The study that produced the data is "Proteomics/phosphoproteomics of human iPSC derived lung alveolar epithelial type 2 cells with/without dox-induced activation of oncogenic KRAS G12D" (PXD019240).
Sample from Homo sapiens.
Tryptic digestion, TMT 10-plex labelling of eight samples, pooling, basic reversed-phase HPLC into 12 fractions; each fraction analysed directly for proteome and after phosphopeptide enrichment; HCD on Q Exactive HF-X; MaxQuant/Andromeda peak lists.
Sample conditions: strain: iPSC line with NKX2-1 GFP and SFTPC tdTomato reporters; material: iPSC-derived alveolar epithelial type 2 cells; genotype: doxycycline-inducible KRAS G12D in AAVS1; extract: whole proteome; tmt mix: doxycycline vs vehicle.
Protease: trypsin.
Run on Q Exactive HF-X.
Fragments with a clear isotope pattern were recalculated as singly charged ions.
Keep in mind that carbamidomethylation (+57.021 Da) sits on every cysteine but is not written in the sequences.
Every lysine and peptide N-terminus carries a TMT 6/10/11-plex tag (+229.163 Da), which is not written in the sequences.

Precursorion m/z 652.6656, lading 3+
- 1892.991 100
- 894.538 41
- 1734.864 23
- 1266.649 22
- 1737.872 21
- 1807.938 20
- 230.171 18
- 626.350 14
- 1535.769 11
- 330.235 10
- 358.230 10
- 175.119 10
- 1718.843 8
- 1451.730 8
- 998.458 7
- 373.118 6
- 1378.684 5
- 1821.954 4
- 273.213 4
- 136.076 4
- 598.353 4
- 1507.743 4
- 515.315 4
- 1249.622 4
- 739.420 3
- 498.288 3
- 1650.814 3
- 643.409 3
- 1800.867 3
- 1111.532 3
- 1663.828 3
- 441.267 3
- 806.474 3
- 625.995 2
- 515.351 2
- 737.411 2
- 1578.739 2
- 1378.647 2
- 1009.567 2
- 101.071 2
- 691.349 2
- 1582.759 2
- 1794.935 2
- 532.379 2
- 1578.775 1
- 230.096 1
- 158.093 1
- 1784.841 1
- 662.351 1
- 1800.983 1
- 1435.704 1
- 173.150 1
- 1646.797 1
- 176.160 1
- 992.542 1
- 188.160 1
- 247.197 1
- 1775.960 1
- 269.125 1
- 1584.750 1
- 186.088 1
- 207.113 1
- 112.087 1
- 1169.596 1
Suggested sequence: QM[+15.9949]GQPCDAYQKR
ID confidence: 99%
Formula: C76[13C]8H136N22[15N]2O25S2; Matched intensity: 41%; Cleavages seen: 8 of 11; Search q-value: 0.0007; Residues whose order the peaks leave open: G3-Q4, A8-Q10
Peak assignments:
ion	m/z
y1	175.119
y2	532.379
y5	894.538
y6	1009.567
y7	1169.596
y8	1266.649
y10	1451.730
b1	358.230
y1-NH3	158.093
y2-NH3	515.351
y3-NH3	643.409
y4-NH3	806.474
y6-NH3	992.542
y8-NH3	1249.622
b2-CH4SO	441.267
b3-CH4SO	498.288
b4-CH4SO	626.350
b7-CH4SO	998.458
a1	330.235
int(PCD)	373.118
imm. Q	101.071
imm. R-NH3	112.087
imm. Y	136.076
tag ion	230.171